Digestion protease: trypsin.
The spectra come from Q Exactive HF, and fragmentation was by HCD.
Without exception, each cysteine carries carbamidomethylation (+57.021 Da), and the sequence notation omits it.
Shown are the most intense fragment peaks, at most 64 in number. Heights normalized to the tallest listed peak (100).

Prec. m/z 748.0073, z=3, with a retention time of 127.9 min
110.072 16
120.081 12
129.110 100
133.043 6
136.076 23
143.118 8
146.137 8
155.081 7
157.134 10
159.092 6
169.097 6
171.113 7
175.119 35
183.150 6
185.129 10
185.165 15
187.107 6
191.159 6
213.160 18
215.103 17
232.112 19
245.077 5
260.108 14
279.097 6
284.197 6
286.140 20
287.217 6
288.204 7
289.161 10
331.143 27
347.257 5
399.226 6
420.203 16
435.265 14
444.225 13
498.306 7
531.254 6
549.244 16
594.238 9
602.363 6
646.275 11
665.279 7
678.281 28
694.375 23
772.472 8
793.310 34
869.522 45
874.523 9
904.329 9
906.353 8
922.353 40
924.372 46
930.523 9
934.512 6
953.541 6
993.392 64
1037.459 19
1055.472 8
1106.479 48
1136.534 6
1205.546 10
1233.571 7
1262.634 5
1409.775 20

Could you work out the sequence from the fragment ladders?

Given a precursor m/z of 748.0073 and a charge of 3+, the neutral mass equals 2241.000 Da.

y series | from C-terminus | start H2O + H+ (19.018):
y1 175.119: +156.101 = R
y2 289.161: +114.042 = N
y3 420.203: +131.042 = M
y4 549.244: +129.041 = E
y5 678.281: +129.037 = E
y6 793.310: +115.029 = D
y7 922.353: +129.043 = E
y8 993.392: +71.039 = A
y9 1106.479: +113.087 = L/I
y10 1205.546: +99.067 = V
The gap from the last y ion to the whole peptide (MH+) is 1036.46, which corresponds to a gap of unknown composition

b series, N-terminal end first, starting from the mass of a proton (1.007):
b2 260.108: +259.101 = perhaps C(+57.02) + V, or M + Q (order unknown)
b3 331.143: +71.035 = A
b4 444.225: +113.082 = L/I
b5 531.254: +87.029 = S
b6 646.275: +115.021 = D
b8 924.372: +278.097 = perhaps D + Y, or F + M (order unknown)
b9 1037.459: +113.087 = L/I
b10 1136.534: +99.075 = V

Together the steps give [259.101]ALSD[278.097]LVLAEDEEMNR, with each open stretch written as its mass. Mass does not tell L from I, so L stands for either.

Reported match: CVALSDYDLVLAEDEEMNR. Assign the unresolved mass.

- C[+57.0215]V: calculated 259.099, observed 259.101
- YD: calculated 278.090, observed 278.097
The whole peptide comes to 2240.993 Da, against 2241.000 measured.

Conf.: 0.99
Fragment ions: {"a_1+": 133.043, "imm(Y)": 136.076, "internal VA-CO": 143.118, "internal AL-CO": 157.134, "internal VA": 171.113, "y_1+": 175.119, "internal AL": 185.129, "internal LV-CO": 185.165, "internal LV": 213.160, "a_2+": 232.112, "internal ED": 245.077, "b_2+": 260.108, "internal DY": 279.097, "internal VAL": 284.197, "y_2+": 289.161, "b_3+": 331.143, "y_3+": 420.203, "b_4+": 444.225, "b_5+": 531.254, "y_4+": 549.244, "b_6+": 646.275, "y_5+": 678.281, "y_6+": 793.310, "y_7-H2O+": 904.329, "b_8-H2O+": 906.353, "y_7+": 922.353, "b_8+": 924.372, "y_8+": 993.392, "b_9+": 1037.459, "y_9+": 1106.479, "b_10+": 1136.534, "y_10+": 1205.546}